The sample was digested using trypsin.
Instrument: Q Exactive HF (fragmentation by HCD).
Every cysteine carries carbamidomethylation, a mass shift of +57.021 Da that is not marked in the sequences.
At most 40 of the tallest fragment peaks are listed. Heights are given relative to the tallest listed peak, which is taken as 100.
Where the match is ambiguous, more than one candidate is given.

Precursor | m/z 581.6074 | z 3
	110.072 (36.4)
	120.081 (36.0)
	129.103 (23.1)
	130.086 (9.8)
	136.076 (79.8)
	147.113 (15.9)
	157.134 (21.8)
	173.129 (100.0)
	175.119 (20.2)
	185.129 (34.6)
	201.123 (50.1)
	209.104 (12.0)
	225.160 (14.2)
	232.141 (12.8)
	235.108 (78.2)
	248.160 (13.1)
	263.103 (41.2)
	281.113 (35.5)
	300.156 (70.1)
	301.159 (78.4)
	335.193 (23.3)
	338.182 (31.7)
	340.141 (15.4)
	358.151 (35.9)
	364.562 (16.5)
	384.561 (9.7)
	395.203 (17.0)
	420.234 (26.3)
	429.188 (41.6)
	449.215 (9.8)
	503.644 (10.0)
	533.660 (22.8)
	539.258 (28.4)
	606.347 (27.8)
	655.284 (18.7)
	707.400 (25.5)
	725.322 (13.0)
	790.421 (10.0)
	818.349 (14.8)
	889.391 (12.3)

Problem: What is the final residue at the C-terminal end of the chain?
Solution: Lysine, i.e. K.

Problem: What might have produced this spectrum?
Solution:
#1 GYHAPEYAM[Oxidation]TGTLSTK	very high

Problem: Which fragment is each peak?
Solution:
y1	147.113
y2	248.160
y3	335.193
y6	606.347
y7	707.400
b3	358.151
b4	429.188
b6	655.284
b7	818.349
b8	889.391
y1-H2O	129.103
y1-NH3	130.086
b3-H2O	340.141
imm H	110.072
imm Y	136.076